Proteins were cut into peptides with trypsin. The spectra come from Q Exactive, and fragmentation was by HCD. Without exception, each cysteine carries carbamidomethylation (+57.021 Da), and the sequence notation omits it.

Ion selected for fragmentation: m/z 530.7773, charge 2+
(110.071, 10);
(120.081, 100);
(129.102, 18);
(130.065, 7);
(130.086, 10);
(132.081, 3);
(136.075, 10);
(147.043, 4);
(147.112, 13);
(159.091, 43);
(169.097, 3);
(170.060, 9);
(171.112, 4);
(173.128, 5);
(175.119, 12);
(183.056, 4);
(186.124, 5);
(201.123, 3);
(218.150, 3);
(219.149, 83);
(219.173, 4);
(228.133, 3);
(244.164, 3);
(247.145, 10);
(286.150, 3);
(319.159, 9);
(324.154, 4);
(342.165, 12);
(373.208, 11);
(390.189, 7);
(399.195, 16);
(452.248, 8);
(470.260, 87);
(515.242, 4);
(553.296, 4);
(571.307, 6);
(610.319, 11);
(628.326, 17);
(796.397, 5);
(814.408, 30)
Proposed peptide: FVWGTPPEK (99%)
Precursor mass error: +1.1 ppm
Intensity explained: 79%
Bond coverage: 6 of 8
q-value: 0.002
Residues the ladder does not order: F1-V2, P7-E8
Fragment assignments: 147.112: y1 +K, 373.208: y3 +PE, 470.260: y4 +P, 571.307: y5 +T, 628.326: y6 +G, 814.408: y7 +W, 247.145: b2 +FV, 129.102: y1-H2O, 130.086: y1-NH3, 452.248: y4-H2O, 553.296: y5-H2O, 610.319: y6-H2O, 796.397: y7-H2O, 399.195: y7-NH3^2+, 219.149: a2, 324.154: internal-PPE, 120.081: imm F, 159.091: imm W